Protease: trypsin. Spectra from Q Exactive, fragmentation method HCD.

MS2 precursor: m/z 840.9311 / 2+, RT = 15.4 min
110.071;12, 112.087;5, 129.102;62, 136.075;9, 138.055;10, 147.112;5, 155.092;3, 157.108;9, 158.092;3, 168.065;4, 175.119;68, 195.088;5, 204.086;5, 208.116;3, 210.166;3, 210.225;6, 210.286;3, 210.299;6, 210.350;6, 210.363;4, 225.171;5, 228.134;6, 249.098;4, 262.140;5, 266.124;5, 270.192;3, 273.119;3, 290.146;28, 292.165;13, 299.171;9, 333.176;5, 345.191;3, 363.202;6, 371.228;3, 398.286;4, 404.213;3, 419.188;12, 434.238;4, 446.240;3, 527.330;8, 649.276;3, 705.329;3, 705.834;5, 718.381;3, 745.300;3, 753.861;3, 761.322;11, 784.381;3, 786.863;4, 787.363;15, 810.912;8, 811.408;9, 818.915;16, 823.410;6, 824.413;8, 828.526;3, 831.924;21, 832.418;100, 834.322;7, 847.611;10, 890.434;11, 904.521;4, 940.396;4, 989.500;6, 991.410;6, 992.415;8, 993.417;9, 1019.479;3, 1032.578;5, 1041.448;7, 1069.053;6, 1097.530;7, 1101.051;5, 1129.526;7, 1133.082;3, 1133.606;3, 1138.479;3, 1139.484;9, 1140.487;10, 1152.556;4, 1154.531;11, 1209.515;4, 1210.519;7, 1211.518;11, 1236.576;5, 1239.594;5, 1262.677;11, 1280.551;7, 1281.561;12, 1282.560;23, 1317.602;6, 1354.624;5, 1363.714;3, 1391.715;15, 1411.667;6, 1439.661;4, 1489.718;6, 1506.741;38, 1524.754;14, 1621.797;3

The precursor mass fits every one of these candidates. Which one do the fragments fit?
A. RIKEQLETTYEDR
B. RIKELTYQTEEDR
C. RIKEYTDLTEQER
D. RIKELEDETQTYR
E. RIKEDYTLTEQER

Choice B (RIKELTYQTEEDR).

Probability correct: 99%
Fragment annotation:
112.087  Imm-R-NH3
136.075  Imm-Y
157.108  y1-H2O
158.092  y1-NH3
175.119  y1
270.192  b2
273.119  y2-NH3
290.146  y2
371.228  int IKE
398.286  b3
419.188  y3
527.330  b4
649.276  y5
831.924  prec-H2O²⁺
832.418  prec-NH3²⁺
904.521  b7
940.396  y7
1032.578  b8
1041.448  y8
1154.531  y9
1262.677  b10
1363.714  a11
1391.715  b11
1411.667  y11
1489.718  b12-NH3
1506.741  b12
1524.754  y12